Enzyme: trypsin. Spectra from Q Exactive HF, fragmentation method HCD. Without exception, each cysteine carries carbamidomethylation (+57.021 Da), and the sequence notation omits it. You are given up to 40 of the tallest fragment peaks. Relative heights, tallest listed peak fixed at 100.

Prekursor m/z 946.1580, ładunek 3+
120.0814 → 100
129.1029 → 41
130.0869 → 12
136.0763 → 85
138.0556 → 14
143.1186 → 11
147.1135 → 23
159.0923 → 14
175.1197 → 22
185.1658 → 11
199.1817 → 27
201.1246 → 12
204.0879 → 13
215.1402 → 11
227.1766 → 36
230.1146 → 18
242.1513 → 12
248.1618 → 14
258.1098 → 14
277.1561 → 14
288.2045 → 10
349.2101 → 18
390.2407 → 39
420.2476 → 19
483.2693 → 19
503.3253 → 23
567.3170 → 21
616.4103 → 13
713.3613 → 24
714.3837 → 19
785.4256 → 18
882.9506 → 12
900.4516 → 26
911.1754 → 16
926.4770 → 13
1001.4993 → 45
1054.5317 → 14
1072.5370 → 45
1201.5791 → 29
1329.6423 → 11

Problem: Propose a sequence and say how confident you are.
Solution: ILYLLNQGENFTTQEATDAFFATTK (99%)

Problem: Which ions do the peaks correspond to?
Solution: 147.1135 -> y1, 248.1618 -> y2, 349.2101 -> y3, 420.2476 -> y4, 567.3170 -> y5, 714.3837 -> y6, 785.4256 -> y7, 900.4516 -> y8, 1001.4993 -> y9, 1072.5370 -> y10, 1201.5791 -> y11, 1329.6423 -> y12, 227.1766 -> b2, 390.2407 -> b3, 503.3253 -> b4, 616.4103 -> b5, 129.1029 -> y1-H2O, 130.0869 -> y1-NH3, 1054.5317 -> y10-H2O, 199.1817 -> a2, 230.1146 -> int. TQ, 258.1098 -> int. QE, 277.1561 -> int. LY, 120.0814 -> F immonium, 136.0763 -> Y immonium

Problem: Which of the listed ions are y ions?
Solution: y1, y2, y3, y4, y5, y6, y7, y8, y9, y10, y11 and y12.